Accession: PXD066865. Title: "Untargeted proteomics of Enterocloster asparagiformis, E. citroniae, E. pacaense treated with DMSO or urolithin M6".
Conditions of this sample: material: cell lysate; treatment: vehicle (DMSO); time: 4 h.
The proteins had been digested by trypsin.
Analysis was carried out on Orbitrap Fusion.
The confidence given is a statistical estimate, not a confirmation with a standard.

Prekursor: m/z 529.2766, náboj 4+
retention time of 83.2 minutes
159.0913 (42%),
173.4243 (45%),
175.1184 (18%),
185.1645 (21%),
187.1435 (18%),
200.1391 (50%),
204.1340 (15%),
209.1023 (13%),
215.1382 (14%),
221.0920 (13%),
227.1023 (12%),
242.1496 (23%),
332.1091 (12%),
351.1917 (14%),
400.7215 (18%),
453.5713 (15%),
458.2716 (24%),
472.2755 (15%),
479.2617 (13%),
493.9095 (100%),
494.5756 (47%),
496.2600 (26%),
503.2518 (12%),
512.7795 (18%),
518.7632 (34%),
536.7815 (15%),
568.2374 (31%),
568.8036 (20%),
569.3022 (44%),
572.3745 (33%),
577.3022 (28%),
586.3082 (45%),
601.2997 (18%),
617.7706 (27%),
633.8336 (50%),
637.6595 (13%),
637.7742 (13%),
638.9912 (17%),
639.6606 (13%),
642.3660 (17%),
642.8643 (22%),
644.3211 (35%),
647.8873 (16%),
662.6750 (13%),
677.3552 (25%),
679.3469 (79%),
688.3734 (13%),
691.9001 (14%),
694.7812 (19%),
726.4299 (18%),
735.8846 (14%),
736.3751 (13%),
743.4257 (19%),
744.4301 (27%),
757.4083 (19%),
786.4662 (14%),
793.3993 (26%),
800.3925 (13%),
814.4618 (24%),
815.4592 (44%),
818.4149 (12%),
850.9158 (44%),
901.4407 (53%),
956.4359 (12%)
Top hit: AKLTDDLWEQVKDRPDGK
Conf.: 90%
Mods: none
Molecular formula: C92H148N26O31
Theoretical neutral mass: 2113.0804 Da
Error: -1.5 ppm
Protein match: Formate--tetrahydrofolate ligase (fhs, C0D989)
Precursor neutral mass: 2113.077 Da
Peak annotations: 159.0913 [immonium W]; 200.1391 [b2]; 204.1340 [y2]; 332.1091 [int(TDD)]; 512.7795 [y9-H2O^2+]; 577.3022 [y10-H2O^2+]; 586.3082 [y10^2+]; 601.2997 [y15^3+]; 637.6595 [b16^3+]; 638.9912 [y16^3+]; 644.3211 [b6]; 679.3469 [y11^2+]; 735.8846 [y12^2+]; 757.4083 [b7]; 793.3993 [y13^2+]; 850.9158 [y14^2+]; 901.4407 [y15^2+]